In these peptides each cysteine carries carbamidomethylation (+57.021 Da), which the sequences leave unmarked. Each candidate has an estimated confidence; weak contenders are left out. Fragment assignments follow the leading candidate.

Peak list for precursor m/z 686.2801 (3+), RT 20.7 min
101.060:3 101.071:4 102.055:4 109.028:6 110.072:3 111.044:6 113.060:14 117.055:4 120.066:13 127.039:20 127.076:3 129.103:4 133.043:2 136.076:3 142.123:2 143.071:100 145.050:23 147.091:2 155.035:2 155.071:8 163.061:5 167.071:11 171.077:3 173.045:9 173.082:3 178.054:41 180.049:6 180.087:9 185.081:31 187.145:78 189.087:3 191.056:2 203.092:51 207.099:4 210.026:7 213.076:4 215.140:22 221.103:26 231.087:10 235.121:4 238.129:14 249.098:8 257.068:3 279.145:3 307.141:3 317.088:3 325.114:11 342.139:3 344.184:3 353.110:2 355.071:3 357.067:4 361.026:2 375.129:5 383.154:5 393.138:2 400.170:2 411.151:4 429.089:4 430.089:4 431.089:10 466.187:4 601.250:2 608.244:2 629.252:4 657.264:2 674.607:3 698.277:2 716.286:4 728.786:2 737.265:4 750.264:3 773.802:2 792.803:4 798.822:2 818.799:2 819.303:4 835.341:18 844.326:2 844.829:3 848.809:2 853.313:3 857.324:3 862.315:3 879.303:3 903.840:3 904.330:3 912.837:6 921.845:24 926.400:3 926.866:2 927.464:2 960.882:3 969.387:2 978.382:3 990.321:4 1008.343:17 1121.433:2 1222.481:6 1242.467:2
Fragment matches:
  120.066 y1 +T
  207.099 y2 +S
  835.341 y7
  792.803 y13 2+
  857.324 y14 2+ +E
  921.845 y15 2+ +E
  978.382 y16 2+ +L
  215.140 b2 +TL
  344.184 b3 +E
  1222.481 b10
  728.786 b12 2+ +PH
  844.326 b14 2+ +AC
  969.387 b16 2+ +YS
  102.055 y1-H2O
  189.087 y2-H2O
  848.809 y14-NH3 2+
  912.837 y15-H2O 2+
  960.882 b16-NH3 2+
  187.145 a2
  466.187 internal PHAC
  629.252 internal PHACY
  716.286 internal PHACYS
  110.072 imm(H)
  133.043 imm(C(cam))
  136.076 imm(Y)
  844.829 b14 2+ M+1
Peptide: TLEECCAKDDPHACYST
How sure: 0.90
Mods: only the fixed ones
Cleavages seen: 9 of 16
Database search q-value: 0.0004
Protein match: Albumin (ALB, P02769)
Protein's organism: Bos taurus
Observed mass: 2055.818 Da

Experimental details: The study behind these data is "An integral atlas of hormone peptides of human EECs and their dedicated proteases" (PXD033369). Taxonomy: Homo sapiens. Sample conditions: genotype: wild type. The workflow contained no protease digestion step. The spectra were recorded on Orbitrap Exploris 480.